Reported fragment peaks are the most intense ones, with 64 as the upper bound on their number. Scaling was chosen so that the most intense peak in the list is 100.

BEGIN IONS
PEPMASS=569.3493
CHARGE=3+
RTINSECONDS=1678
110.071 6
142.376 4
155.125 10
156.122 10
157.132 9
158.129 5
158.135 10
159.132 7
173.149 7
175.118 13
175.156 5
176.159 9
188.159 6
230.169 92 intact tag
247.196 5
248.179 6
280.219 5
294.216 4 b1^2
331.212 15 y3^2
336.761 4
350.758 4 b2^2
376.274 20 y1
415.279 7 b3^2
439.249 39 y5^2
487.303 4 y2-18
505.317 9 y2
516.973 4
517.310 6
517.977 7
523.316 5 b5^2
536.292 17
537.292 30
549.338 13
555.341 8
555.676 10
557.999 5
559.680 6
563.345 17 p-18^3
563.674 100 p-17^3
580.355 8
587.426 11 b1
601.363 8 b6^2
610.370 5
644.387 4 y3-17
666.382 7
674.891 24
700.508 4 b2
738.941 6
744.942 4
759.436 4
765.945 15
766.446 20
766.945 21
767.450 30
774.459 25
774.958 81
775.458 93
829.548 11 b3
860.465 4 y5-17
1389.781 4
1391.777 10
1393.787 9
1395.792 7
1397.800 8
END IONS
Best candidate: (+229.16)-K(+229.16)IESEREK(+229.16)
P(correct): 99%
Mods: a TMT 6/10/11-plex tag on the N-terminus, a TMT 6/10/11-plex tag on K1 and a TMT 6/10/11-plex tag on K8
Mass error: -4.8 ppm
Share of listed intensity explained: 37%
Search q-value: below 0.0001
From protein: Desmoplakin (Dsp, E9Q557)
Position in protein: 1892-1899
Order not fixed by the main ion series: S4-E5

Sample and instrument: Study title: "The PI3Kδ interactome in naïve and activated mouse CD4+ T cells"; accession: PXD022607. In terms of species, the sample is from Mus musculus. Sample details: material: CD4+ T cell blasts; extract: streptavidin affinity purification; mixed: p110δ-AviTag vs control pull-down, unstimulated vs TCR-stimulated. Peptides were generated by digestion with trypsin. Instrument: Q Exactive Plus (fragmentation by HCD).